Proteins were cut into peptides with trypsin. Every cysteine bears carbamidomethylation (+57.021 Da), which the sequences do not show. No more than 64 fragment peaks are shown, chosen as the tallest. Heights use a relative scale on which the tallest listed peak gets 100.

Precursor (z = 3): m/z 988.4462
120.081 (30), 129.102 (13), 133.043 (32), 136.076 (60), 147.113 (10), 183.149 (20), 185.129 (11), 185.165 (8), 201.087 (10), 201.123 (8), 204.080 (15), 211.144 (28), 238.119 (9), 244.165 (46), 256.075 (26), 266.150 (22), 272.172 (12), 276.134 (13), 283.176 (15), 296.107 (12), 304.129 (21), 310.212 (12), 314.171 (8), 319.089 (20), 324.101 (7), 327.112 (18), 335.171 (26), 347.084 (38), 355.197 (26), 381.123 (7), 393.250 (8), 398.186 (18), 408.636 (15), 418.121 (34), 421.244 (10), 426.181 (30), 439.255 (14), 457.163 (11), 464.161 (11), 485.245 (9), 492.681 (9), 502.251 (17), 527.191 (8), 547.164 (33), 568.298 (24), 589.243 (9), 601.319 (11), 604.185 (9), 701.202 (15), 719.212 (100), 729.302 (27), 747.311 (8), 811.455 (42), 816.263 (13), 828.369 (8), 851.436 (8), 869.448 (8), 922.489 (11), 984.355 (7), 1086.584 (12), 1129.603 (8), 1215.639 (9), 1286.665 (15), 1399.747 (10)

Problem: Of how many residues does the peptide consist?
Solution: Peptide length = 26 residues.

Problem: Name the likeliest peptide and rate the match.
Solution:
1) (+26)-CCAEGDPPACYGTVLAEFQPLVEEPK (90%)

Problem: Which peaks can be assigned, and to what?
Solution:
147.113  y1
244.165  y2
502.251  y4
601.319  y5
811.455  y7
1086.584  y9
1286.665  y11
1399.747  y12
347.084  b2
418.121  b3
547.164  b4
604.185  b5
719.212  b6
816.263  b7
984.355  b9
129.102  y1-H2O
355.197  y3-H2O
922.489  y8-NH3
701.202  b6-H2O
319.089  a2
183.149  internal-PL-CO
185.129  internal-LA
201.087  internal-AE
201.123  internal-TV
211.144  internal-PL
266.150  internal-PPA
276.134  internal-FQ
296.107  internal-CY-CO
310.212  internal-PLV
314.171  internal-LAE
324.101  internal-CY
381.123  internal-CYG
426.181  internal-PPAC
439.255  internal-PLVE
568.298  internal-PLVEE
589.243  internal-PPACY
120.081  imm F
133.043  imm C(cam)
136.076  imm Y

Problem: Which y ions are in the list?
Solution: y1, y2, y4, y5, y7, y9, y11 and y12.

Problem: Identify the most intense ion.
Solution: Ion: b6. m/z: 719.212. Corresponds to the first 6 residues (CCAEGD), charge 1+.

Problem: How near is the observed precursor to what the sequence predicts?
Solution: By calculation the m/z is 988.4468, which means an error of -0.7 ppm.